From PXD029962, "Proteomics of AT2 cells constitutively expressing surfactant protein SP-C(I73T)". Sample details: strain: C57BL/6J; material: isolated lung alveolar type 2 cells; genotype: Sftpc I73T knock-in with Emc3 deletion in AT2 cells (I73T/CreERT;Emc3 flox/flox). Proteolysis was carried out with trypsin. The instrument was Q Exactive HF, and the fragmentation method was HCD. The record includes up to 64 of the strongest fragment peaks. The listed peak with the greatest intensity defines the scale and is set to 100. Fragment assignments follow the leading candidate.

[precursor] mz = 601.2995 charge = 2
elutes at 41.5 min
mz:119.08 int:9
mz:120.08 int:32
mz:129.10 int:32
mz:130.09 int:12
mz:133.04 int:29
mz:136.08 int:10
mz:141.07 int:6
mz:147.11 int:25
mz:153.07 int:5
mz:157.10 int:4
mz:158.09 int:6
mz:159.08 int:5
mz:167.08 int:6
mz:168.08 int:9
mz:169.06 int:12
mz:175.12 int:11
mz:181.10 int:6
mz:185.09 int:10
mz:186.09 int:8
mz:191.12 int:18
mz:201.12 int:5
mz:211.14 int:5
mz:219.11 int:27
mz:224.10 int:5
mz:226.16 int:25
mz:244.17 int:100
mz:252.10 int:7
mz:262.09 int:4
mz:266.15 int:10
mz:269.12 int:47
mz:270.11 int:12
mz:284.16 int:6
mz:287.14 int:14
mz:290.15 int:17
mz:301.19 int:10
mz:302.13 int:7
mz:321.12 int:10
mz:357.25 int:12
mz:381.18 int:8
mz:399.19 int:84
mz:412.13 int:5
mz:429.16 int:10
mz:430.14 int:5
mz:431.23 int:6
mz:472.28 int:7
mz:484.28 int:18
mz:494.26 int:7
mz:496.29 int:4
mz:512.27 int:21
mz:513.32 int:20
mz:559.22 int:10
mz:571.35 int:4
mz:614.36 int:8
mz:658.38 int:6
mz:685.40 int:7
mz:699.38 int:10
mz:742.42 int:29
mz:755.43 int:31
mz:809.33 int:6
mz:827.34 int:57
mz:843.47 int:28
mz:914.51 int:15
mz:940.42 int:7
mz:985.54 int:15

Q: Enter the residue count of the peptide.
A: Residue count: 11.

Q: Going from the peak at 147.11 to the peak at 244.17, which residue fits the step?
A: Gap: 97.06 | Match: proline (P) | Residue mass: 97.05

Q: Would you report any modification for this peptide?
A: Yep: carbamidomethylation on C4.

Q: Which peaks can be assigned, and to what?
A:
| m/z | ion |
|---|---|
| 147.11 | y1 +K |
| 244.17 | y2 +P |
| 357.25 | y3 +I |
| 472.28 | y4 +D |
| 571.35 | y5 +V |
| 658.38 | y6 +S |
| 755.43 | y7 +P |
| 186.09 | b2 +QG |
| 287.14 | b3 +T |
| 129.10 | y1-H2O |
| 130.09 | y1-NH3 |
| 226.16 | y2-H2O |
| 168.08 | b2-H2O |
| 169.06 | b2-NH3 |
| 269.12 | b3-H2O |
| 270.11 | b3-NH3 |
| 429.16 | b4-H2O |
| 430.14 | b4-NH3 |
| 827.34 | b8-H2O |
| 940.42 | b9-H2O |
| 158.09 | a2 |
| 266.15 | internal PSV-H2O |
| 284.16 | internal PSV |
| 302.13 | internal SVD |
| 399.19 | internal PSVD |
| 512.27 | internal PSVDI |
| 133.04 | imm C(cam) |

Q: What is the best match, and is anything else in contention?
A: QGTC(+57.02)PSVDIPK (almost certain, 99%)

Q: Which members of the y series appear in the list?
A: y1, y2, y3, y4, y5, y6 and y7.

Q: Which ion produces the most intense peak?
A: At m/z 244.17: y2, corresponding to the last 2 residues (PK), charge 1+.

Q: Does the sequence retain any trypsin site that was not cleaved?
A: None present.